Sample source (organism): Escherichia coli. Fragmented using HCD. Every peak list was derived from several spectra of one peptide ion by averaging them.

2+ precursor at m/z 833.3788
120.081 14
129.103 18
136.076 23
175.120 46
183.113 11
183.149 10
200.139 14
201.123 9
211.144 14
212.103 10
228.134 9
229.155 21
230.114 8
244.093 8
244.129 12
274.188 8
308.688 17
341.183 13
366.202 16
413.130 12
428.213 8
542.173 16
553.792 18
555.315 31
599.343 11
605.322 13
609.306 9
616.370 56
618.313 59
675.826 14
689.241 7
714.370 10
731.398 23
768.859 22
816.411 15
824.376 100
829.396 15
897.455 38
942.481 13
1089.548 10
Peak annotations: 120.081: imm F | 175.120: y1 | 274.188: y2 | 413.130: b4-H2O | 542.173: b5-H2O | 553.792: y8++ | 599.343: y4-NH3 | 609.306: y9-H2O++ | 616.370: y4 | 618.313: y9++ | 675.826: y10++ | 689.241: b6-H2O | 714.370: y5-NH3 | 731.398: y5 | 768.859: y12++ | 824.376: precursor-H2O++ | 829.396: y6-NH3 | 942.481: y7-NH3 | 1089.548: y8-NH3
Matches: {"EGEDEFLDDWRVR": "secure, 99%"}
Elemental formula: C72H104N20O26
Monoisotopic mass: 1664.7431 Da
Intensity explained: 59%
Protein's organism: Escherichia coli